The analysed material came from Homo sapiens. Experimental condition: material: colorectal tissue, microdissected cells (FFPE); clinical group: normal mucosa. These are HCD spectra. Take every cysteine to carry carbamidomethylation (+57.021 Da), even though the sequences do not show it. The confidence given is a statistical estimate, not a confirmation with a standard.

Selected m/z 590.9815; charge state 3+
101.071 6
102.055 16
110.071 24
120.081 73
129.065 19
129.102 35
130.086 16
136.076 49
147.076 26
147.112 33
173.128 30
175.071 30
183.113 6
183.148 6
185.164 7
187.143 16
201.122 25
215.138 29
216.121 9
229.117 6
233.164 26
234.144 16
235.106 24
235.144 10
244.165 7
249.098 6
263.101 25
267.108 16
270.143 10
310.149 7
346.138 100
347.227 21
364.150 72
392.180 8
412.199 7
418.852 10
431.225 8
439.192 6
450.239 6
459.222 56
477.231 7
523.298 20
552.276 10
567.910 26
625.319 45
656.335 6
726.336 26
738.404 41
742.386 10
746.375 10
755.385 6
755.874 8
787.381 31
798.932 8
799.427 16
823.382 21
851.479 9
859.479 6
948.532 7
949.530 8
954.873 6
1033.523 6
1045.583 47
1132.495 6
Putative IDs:
#1 SSLTAHEPPLLYDLSK (confidence 0.99)
Molecular formula: C80H127N19O26
Precursor error: +1.5 ppm
Cleavages seen: 11 of 15
Observed mass: 1769.923 Da
Order not fixed by the main ion series: T4-A5, H6-E7, Y12-D13
Ions assigned: {"y1": 147.112, "y2": 234.144, "y3": 347.227, "y5": 625.319, "y6": 738.404, "y7": 851.479, "y8": 948.532, "y9": 1045.583, "y9²⁺": 523.298, "y11²⁺": 656.335, "y13²⁺": 742.386, "y14²⁺": 798.932, "b2": 175.071, "b7": 726.336, "b8": 823.382, "b8²⁺": 412.199, "b10": 1033.523, "y1-H2O": 129.102, "y1-NH3": 130.086, "b3-H2O": 270.143, "a2": 147.076, "int. TAH": 310.149, "int. LYD": 392.180, "int. TAHE": 439.192, "imm. E": 102.055, "imm. H": 110.071, "imm. Y": 136.076, "y14²⁺ iso1": 799.427, "y8 iso1": 949.530}